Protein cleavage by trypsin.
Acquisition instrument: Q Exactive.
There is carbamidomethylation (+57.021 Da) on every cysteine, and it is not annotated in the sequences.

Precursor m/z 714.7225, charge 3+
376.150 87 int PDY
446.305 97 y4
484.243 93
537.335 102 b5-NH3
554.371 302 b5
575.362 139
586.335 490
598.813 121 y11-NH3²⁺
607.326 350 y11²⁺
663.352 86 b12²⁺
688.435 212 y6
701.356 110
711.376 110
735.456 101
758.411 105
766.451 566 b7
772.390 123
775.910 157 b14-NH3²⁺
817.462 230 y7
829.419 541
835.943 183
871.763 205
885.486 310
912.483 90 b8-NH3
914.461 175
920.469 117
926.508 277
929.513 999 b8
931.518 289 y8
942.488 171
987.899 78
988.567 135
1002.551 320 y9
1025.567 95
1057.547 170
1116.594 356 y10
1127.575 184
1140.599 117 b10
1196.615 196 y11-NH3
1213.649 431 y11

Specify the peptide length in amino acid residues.
Length: 19 residues.

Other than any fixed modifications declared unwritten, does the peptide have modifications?
Nope.

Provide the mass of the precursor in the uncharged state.
2141.146 Da, i.e. (m/z − 1.00728) × 3.

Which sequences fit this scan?
KALQLPDYPNANELESVLK
Conf.: firm, 99%
Other candidates: none close

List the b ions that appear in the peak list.
b5, b7, b8, b10 and b12.